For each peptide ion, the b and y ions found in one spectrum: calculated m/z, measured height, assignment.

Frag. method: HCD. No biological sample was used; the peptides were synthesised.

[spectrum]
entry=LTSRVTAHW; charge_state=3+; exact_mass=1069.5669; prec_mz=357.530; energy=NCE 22
质荷比	相对强度	归属
479.249	100	y8^2+
428.725	31	y7^2+
205.097	4	y1
215.139	3	b2
342.156	2	y2
729.425	1	b7
433.746	1	b8^2+
413.193	1	y3
514.241	1	y4
613.309	1	y5
385.209	1	y6^2+
229.640	1	b4^2+

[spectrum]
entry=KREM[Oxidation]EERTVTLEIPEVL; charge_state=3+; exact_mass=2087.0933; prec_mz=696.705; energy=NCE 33
质荷比	相对强度	归属
759.883	100	b12^2+
816.425	49	b13^2+
929.472	49	b15^2+
231.170	20	y2
457.266	16	y4
132.102	15	y1
695.361	7	b11^2+
979.007	3	b16^2+
864.951	2	b14^2+
638.819	2	b10^2+
588.296	2	b9^2+
285.203	1	b2
690.324	1	b5
488.237	1	b7^2+
360.213	1	y3

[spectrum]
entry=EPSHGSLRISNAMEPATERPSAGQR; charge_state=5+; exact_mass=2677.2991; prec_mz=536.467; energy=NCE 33
质荷比	相对强度	归属
585.305	100	y11^2+
227.103	52	b2
625.318	33	b12^2+
390.539	28	y11^3+
501.260	22	y9^2+
314.135	18	b3
649.826	13	y12^2+
589.799	10	b11^2+
615.321	8	y6
175.119	7	y1
690.838	6	b13^2+
755.359	6	b14^2+
715.346	5	y13^2+
386.215	5	y7^2+
450.736	5	y8^2+
518.268	4	y5
789.065	4	y22^3+

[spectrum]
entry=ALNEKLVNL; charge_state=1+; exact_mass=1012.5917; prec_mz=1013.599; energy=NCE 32
质荷比	相对强度	归属
669.393	100	b6
768.461	59	b7
428.214	38	b4
556.309	27	b5
299.171	25	b3
882.504	11	b8
586.392	10	y5
185.128	9	b2
829.478	5	y7
715.435	3	y6
246.145	2	y2

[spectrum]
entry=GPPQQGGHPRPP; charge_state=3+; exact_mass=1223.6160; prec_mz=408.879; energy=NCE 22
质荷比	相对强度	归属
535.778	100	y10^2+
155.081	12	b2
466.277	5	y4
487.252	3	y9^2+
116.071	3	y1
213.123	2	y2
845.438	1	y8
717.379	1	y7
380.193	1	b4
506.757	1	b10^2+
359.193	1	y7^2+
369.224	1	y3

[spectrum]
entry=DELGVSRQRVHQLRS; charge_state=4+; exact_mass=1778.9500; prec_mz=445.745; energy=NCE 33
质荷比	相对强度	归属
512.634	100	y13^3+
474.939	74	y12^3+
245.077	12	b2
555.648	8	y14^3+
455.932	4	y11^3+
503.294	3	y4
422.909	3	y10^3+
512.294	2	y8^2+
106.050	2	y1
558.976	2	b14^3+
640.353	1	y5
521.275	1	b9^2+
375.235	1	y3
320.680	1	y5^2+
739.421	1	y6
370.214	1	y6^2+
393.899	1	y9^3+
590.344	1	y9^2+
262.151	1	y2
448.265	1	y7^2+
358.161	1	b3

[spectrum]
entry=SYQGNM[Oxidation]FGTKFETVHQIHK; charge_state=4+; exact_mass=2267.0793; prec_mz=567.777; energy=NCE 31
质荷比	相对强度	归属
147.113	100	y1
284.172	37	y2
662.373	32	y5
712.886	32	y12^2+
251.103	31	b2
786.420	21	y13^2+
525.314	19	y4
331.690	17	y5^2+
397.256	15	y3
862.489	15	y7
569.804	11	y9^2+
573.628	10	y14^3+
1138.600	10	y9
633.851	9	y10^2+
761.442	8	y6
991.532	8	y8
630.649	6	y16^3+
456.586	6	y11^3+
496.270	5	y8^2+
379.161	5	b3
431.748	5	y7^2+
381.224	4	y6^2+
380.205	4	y9^3+
475.593	4	y12^3+

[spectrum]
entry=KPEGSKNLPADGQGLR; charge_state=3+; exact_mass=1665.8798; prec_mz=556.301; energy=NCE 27
质荷比	相对强度	归属
407.214	100	y8^2+
813.421	94	y8
769.900	67	y15^2+
427.740	42	b8^2+
854.473	30	b8
645.331	26	y6
530.305	26	y5
716.369	23	y7
569.299	17	b11^2+
721.373	16	y14^2+
511.785	13	b10^2+
627.346	12	b6
476.267	11	b9^2+
226.155	10	b2
463.756	9	y9^2+
656.852	8	y13^2+
371.198	5	b7^2+
499.251	5	b5
741.389	4	b7
926.505	4	y9
355.198	3	b3
628.341	3	y12^2+
175.119	3	y1
345.224	3	y3
1040.548	2	y10
473.283	2	y4
690.349	1	b14^2+
597.809	1	b12^2+
746.891	1	b15^2+
661.839	1	b13^2+
584.825	1	y11^2+
520.778	1	y10^2+
412.219	1	b4
314.177	1	b6^2+
288.203	1	y2
237.145	1	y4^2+

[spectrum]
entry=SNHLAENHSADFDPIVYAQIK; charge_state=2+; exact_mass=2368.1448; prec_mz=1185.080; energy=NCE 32
质荷比	相对强度	归属
931.561	100	y8
824.871	89	b15^2+
1438.598	88	b13
768.329	84	b14^2+
874.405	84	b16^2+
719.803	67	b13^2+
622.356	66	y5
339.141	65	b3
459.293	48	y4
452.225	37	b4
523.262	31	b5
955.937	30	b17^2+
652.305	28	b6
991.456	27	b18^2+
721.424	26	y6
903.407	25	b8
766.348	22	b7
388.255	21	y3
1466.753	21	y13
1747.803	19	b16
1648.735	18	b15
260.197	18	y2
1055.485	18	b19^2+
1193.656	15	y10
1603.812	14	y14
1084.542	14	y19^2+
1323.571	14	b12
990.439	13	b9
1917.934	12	y17
1717.854	11	y15
1379.721	9	y12
1061.476	9	b10
1308.683	9	y11
1846.897	9	y16
1016.013	8	y18^2+
1046.588	8	y9
959.471	7	y17^2+
1112.027	7	b20^2+
147.113	7	y1
1910.867	6	b17
1981.904	6	b18
588.755	5	b11^2+
662.289	5	b12^2+
1535.651	4	b14

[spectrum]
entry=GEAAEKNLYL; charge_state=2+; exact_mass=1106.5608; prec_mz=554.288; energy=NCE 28
质荷比	相对强度	归属
813.410	100	b8
187.071	51	b2
295.165	40	y2
132.102	34	y1
258.108	27	b3
976.473	26	b9
921.504	25	y8
700.326	24	b7
850.467	21	y7
779.430	18	y6
650.387	11	y5
458.188	8	b5
586.283	7	b6
407.209	6	b8^2+
329.146	6	b4
350.667	2	b7^2+
488.740	2	b9^2+
522.292	1	y4
461.256	1	y8^2+